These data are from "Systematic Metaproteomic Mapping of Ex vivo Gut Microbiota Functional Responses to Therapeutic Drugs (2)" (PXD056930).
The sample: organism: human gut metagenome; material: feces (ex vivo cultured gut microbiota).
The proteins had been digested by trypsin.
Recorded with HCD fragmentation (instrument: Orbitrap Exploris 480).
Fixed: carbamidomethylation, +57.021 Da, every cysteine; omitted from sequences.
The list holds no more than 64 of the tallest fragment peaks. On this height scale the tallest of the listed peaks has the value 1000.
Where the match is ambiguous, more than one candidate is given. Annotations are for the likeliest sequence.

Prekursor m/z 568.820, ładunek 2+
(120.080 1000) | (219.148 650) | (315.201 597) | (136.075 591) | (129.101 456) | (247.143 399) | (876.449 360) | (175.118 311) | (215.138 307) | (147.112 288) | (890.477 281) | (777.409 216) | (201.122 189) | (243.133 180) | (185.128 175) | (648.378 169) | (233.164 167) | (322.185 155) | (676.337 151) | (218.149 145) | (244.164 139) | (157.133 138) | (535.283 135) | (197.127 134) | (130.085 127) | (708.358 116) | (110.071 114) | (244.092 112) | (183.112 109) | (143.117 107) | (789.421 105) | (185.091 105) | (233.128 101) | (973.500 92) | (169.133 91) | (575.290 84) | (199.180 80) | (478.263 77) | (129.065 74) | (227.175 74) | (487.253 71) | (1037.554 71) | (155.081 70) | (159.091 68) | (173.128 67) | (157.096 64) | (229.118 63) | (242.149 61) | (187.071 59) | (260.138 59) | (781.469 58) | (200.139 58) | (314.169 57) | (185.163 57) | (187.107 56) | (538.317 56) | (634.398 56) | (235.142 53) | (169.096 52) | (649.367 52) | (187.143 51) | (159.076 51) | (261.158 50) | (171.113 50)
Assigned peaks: 120.080 (immonium F) | 129.101 (y1-H2O) | 130.085 (y1-NH3) | 136.075 (immonium Y) | 143.117 (internal LG-CO) | 147.112 (y1) | 169.096 (internal PA) | 171.113 (internal LG) | 200.139 (y2-H2O) | 201.122 (y2-NH3) | 215.138 (internal IE-CO) | 218.149 (y2) | 219.148 (a2) | 233.164 (internal FI-CO) | 243.133 (internal IE) | 247.143 (b2) | 261.158 (internal FI) | 315.201 (y3) | 478.263 (y4) | 535.283 (y5) | 777.409 (y7) | 1037.554 (y9)
Best hit: VFIELGYPAK (0.99)
Modifications: none
Chemical formula: C56H85N11O14
Calculated monoisotopic mass: 1135.6277 Da
Bonds covered: 8 of 9
Precursor neutral mass: 1135.625 Da
Probably mixed in: YPSLTWVDR, charge 2, m/z 568.79; its peaks: 175.118 (y1) | 575.290 (y4) | 676.337 (y5) | 789.421 (y6) | 876.449 (y7) | 973.500 (y8)